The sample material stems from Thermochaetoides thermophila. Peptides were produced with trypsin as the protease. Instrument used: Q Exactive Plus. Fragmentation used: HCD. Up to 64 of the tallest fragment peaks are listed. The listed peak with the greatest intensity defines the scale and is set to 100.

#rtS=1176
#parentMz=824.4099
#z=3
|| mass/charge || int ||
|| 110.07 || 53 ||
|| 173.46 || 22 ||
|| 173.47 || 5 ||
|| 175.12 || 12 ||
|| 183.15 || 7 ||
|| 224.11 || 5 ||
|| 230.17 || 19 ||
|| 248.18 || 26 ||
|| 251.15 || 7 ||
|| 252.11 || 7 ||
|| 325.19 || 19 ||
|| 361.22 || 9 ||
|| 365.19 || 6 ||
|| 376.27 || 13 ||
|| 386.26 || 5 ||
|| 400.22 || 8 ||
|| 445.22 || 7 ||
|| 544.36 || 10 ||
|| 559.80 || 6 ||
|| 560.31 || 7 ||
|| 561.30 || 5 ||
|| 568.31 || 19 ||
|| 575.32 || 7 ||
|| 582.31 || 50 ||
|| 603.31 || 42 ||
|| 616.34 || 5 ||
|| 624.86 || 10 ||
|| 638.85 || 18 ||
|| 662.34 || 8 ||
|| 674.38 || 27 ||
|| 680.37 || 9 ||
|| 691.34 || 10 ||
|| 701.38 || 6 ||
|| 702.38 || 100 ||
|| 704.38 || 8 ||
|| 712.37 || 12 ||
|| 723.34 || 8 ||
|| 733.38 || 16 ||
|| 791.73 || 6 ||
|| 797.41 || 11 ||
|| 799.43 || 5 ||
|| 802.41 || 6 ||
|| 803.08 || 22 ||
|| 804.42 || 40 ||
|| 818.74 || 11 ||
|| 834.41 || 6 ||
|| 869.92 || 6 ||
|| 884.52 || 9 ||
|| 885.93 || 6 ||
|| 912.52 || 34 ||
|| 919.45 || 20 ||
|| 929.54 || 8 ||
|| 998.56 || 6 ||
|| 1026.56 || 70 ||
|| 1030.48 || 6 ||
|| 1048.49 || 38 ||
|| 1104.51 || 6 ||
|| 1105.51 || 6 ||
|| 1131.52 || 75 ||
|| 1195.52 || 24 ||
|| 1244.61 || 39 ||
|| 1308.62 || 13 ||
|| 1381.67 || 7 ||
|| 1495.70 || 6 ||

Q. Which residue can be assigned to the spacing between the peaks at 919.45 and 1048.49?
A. Peak-to-peak difference 129.04; matches glutamate (E), residue mass 129.04.

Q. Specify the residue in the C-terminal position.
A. It is arginine (R).

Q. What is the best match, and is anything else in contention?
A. (tmt)-GVGC(cam)VPINHLM(ox)EDAATAEVSR - near certain

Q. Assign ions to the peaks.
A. imm H = 110.07 | y1 = 175.12 | NH-CO internal = 224.11 | tag ion = 230.17 | HL internal = 251.15 | NH internal = 252.11 | PIN internal = 325.19 | y3 = 361.22 | INH internal = 365.19 | b2 = 386.26 | y5 = 561.30 | a4 = 575.32 | b9++ = 582.31 | b4 = 603.31 | b10++ = 638.85 | y6 = 662.34 | a5 = 674.38 | y13-CH4SO++ = 691.34 | b5 = 702.38 | b11++ = 712.37 | y13++ = 723.34 | y7 = 733.38 | b6 = 799.43 | p-CH4SO+++ = 803.08 | y8 = 804.42 | p-NH3+++ = 818.74 | b13++ = 834.41 | b14++ = 869.92 | a7 = 884.52 | b7 = 912.52 | y9 = 919.45 | a8 = 998.56 | b8 = 1026.56 | y10-H2O = 1030.48 | y10 = 1048.49 | y11-CH4SO = 1131.52 | y11 = 1195.52 | y12-CH4SO = 1244.61 | y12 = 1308.62 | y13-CH4SO = 1381.67 | y14-CH4SO = 1495.70

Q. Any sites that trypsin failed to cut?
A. It has none.